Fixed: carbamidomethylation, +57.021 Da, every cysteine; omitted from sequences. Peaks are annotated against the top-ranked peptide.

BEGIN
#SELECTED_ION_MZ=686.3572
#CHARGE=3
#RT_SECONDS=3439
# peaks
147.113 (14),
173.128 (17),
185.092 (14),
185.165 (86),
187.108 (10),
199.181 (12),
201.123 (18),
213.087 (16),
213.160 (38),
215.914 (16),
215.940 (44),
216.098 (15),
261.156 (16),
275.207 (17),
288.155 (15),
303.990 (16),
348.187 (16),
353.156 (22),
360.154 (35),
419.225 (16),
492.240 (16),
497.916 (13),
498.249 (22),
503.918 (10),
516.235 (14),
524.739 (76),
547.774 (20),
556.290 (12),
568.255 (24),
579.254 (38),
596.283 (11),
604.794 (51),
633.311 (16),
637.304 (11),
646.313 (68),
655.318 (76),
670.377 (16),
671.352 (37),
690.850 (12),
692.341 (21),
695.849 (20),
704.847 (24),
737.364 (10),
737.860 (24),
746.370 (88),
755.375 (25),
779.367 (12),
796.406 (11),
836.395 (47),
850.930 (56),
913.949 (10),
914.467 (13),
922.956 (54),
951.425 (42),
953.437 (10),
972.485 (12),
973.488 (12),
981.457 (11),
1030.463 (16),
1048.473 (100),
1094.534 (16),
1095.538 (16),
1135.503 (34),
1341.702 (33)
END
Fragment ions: 147.11 [y1 +K]; 275.21 [y2 +K]; 1341.70 [y12]; 671.35 [y12^2]; 850.93 [y15^2 +PFD]; 922.96 [y17^2 +GS]; 972.49 [y18^2 +V]; 213.16 [b2 +IV]; 914.47 [b9]; 187.11 [y3-NH3^2]; 913.95 [y17-H2O^2]; 185.17 [a2]; 360.15 [int. PFD]
Putative peptide: IVGSPFDPTTEQGPQIDKK
Confidence in the match: 90%
Mods: none
Chemical formula: C91H145N23O31
Calculated monoisotopic mass: 2056.0477 Da
Mass error: +1.0 ppm
Neutral mass: 2056.050 Da
Order not shown by the fragments: G3-S4, P5-D7, P8-T9, T10-D17
Likely interfering peptide: TNHIGHTGYLNTVTVSPDGSLCASGGK/4 at m/z 686.58, with 216.10 [b2]; 261.16 [y3]; 348.19 [y4]; 353.16 [b3]; 419.23 [y5]; 579.25 [y6]; 692.34 [y7]; 779.37 [y8]; 836.40 [y9]; 951.43 [y10]; 981.46 [b9]; 1048.47 [y11]; 1094.53 [b10]; 1135.50 [y12]

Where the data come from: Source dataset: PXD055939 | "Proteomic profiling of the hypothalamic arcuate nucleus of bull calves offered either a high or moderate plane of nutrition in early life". Sample from Bos taurus. The study asks how a high versus moderate plane of nutrition from 2 to 12 weeks of age affects the proteome of the hypothalamic arcuate nucleus in dairy bull calves, in the context of earlier reproductive development. Arcuate nucleus tissue was collected at 12 weeks of age from calves in both diet groups and analysed by label-free proteomics, alongside miRNA and mRNA sequencing. Conditions of this sample: material: hypothalamic arcuate nucleus. The proteins were cleaved with trypsin. Mass spectrometer: Q Exactive HF. Fragmentation method: HCD.